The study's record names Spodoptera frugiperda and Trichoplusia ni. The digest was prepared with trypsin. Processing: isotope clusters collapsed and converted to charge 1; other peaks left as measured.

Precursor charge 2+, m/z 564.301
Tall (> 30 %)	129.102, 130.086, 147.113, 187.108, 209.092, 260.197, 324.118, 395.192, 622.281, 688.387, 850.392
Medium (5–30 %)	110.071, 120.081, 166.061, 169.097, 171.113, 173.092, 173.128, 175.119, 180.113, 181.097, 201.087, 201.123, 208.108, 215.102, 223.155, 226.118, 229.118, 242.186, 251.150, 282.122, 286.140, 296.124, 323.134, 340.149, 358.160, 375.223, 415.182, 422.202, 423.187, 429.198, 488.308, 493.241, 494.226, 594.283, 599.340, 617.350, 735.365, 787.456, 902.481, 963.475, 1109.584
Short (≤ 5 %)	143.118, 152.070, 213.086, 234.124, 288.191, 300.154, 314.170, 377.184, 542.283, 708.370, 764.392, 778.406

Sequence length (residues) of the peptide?
Number of residues: 10.

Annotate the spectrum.
129.102: y1-18, 130.086: y1-17, 143.118: int VA-28, 147.113: y1, 171.113: int VA, 173.092: int AE-28, 187.108: int DV-28, 201.087: int AE, 201.123: int ID-28, 208.108: b2-18, 209.092: b2-17, 213.086: int PD, 215.102: int DV, 226.118: b2, 229.118: int ID, 242.186: y2-18, 260.197: y2, 286.140: int DVA, 300.154: int VAE, 314.170: int AEI, 323.134: b3-18, 324.118: b3-17, 340.149: int EID-18, 358.160: int EID, 375.223: y3, 415.182: int DVAE, 422.202: b4-18, 423.187: b4-17, 429.198: int AEID, 488.308: y4, 493.241: b5-18, 494.226: b5-17, 599.340: y5-18, 617.350: y5, 622.281: b6-18, 688.387: y6, 735.365: b7-18, 787.456: y7, 850.392: b8-18, 902.481: y8, 963.475: b9-18

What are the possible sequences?
QPDVAEIDLK
Estimated confidence: 99%
Close rivals: none found

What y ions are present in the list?
y1, y2, y3, y4, y5, y6, y7 and y8.

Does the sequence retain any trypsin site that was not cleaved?
Count: 0.

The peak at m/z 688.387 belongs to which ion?
m/z 688.387 = y6; the last 6 residues (AEIDLK), charge 1+.

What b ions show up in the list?
b2.